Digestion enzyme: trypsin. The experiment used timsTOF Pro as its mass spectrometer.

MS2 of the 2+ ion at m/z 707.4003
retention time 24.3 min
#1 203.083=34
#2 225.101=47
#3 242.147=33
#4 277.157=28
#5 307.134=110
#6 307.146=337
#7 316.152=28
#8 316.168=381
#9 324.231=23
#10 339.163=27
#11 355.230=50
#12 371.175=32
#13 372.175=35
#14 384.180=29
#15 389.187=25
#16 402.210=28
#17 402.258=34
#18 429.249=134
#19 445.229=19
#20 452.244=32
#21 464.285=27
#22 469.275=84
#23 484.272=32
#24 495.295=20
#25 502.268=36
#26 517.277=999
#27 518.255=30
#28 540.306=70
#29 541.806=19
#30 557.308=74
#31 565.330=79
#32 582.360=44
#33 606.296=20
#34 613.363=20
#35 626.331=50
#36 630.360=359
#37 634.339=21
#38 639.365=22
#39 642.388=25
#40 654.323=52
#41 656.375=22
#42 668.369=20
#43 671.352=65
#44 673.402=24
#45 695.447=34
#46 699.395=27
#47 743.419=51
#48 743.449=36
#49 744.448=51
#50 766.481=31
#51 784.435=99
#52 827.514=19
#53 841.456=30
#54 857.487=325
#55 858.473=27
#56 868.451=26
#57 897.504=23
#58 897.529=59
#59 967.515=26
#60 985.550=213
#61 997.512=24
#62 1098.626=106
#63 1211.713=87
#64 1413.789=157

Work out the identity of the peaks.
y2 +C(+57.02)K at 307.146; y4 +PL at 517.277; y5 +L at 630.360; y6 +I at 743.449; y7 +N at 857.487; y8 +Q at 985.550; y9 +L at 1098.626; y10 +L at 1211.713; b2 +MA at 203.083; b3 +L at 316.168; b4 +L at 429.249; b5 +Q at 557.308; b6 +N at 671.352; b7 +I at 784.435; b8 +L at 897.529; b6-NH3 at 654.323; precursor at 1413.789; int(LQ) at 242.147; int(LLQ) at 355.230; int(PLC(+57.02)) at 371.175; int(LLQN) at 469.275

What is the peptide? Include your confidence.
MALLQNILPLC(+57.02)K (confident, 99%)

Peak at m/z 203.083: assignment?
The identity of the m/z 203.083 peak is b2: the first 2 residues (MA), charge 1+.